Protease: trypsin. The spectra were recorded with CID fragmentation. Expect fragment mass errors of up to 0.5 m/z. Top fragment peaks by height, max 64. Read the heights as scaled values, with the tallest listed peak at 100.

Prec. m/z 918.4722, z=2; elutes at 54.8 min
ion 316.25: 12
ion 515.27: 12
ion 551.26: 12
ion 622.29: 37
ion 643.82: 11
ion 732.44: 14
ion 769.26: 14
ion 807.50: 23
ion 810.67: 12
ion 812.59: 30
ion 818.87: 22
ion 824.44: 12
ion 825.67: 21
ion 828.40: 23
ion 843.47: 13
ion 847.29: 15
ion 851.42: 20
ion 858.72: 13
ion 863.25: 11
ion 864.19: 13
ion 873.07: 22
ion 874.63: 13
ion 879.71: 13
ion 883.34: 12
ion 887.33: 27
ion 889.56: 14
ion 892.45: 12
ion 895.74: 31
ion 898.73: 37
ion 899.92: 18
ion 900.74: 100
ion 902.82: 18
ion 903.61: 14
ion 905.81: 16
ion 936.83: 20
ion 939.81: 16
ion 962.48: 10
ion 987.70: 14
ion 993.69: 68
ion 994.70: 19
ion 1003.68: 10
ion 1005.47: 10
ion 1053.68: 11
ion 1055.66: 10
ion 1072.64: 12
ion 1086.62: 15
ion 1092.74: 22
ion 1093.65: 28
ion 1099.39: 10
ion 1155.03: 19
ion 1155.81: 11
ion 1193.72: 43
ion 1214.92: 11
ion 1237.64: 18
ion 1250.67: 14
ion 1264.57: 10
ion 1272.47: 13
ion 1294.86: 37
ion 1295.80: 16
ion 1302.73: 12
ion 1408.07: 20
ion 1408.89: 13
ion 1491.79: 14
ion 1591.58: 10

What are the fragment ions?
769.26	y13++
825.67	y14++ or b8-H2O
843.47	b8
879.71	y7
993.69	y8
994.70	y8 isotope
1092.74	y9
1193.72	y10
1294.86	y11
1295.80	y11 isotope

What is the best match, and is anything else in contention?
GELEITTVNQEYLAQK
Confidence: 0.99

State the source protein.
Glucose-1-phosphate thymidylyltransferase (rfbA, A0A928BQW9, Xylanibacter ruminicola), residues 196 to 211; number of other genes with the same peptide: 4.

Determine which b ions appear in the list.
b8.

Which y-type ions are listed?
y7, y8, y9, y10, y11 and y13.

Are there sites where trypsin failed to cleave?
Missed sites: 0.